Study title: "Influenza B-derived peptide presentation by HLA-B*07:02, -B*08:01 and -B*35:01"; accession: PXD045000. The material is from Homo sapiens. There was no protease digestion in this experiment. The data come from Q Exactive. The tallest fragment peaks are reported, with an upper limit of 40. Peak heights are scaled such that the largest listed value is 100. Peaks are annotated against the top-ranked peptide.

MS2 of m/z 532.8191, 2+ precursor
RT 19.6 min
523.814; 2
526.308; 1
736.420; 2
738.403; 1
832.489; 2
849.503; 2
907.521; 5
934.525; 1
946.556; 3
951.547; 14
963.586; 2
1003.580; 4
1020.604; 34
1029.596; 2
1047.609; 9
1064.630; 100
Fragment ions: precursor-H2O 2+ 523.814 | y4 526.308 | y6-NH3 736.420 | b7 832.489 | y7-NH3 849.503 | y8-NH3 946.556 | y8 963.586 | precursor 1064.630
Potential peptides:
1) TPLARHRTL 90%
Mass error: -1.3 ppm; Share of listed intensity explained: 62%; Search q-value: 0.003; From protein: General transcription factor IIF subunit 1 (GTF2F1, P35269); Order not shown by the fragments: P2-R5, H6-R7, T8-L9